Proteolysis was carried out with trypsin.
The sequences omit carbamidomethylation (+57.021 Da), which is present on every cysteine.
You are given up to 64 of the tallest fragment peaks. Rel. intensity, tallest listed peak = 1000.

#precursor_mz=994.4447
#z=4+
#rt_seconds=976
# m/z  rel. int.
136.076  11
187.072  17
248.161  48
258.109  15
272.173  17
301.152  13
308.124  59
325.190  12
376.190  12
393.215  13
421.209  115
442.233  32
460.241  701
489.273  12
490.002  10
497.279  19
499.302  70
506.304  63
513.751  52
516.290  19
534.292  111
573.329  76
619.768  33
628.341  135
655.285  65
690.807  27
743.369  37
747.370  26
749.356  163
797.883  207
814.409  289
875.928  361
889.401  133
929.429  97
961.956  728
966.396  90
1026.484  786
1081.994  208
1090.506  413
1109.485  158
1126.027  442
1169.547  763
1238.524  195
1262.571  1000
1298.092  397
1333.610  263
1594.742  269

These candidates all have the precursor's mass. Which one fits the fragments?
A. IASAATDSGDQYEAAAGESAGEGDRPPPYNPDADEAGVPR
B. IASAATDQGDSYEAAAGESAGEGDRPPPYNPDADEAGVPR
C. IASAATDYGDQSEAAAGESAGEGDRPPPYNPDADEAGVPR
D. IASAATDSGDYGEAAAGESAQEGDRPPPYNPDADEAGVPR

Final answer: D, IASAATDSGDYGEAAAGESAQEGDRPPPYNPDADEAGVPR.

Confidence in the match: secure, 99%
Labelled peaks: 272.173 [y2], 499.302 [y5], 628.341 [y6], 743.369 [y7], 814.409 [y8], 929.429 [y9], 1026.484 [y10], 513.751 [y10^2], 749.356 [y14^2], 1594.742 [y15], 797.883 [y15^2], 875.928 [y16^2], 961.956 [y18^2], 1090.506 [y20^2], 1126.027 [y21^2], 1169.547 [y22^2], 1262.571 [y24^2], 1298.092 [y25^2], 1333.610 [y26^2], 889.401 [b10], 1109.485 [b12], 1238.524 [b13], 1081.994 [y20-NH3^2], 325.190 [b4-H2O], 497.279 [b6-H2O], 187.072 [internal GE], 258.109 [internal QE], 301.152 [internal ASAA], 136.076 [imm. Y]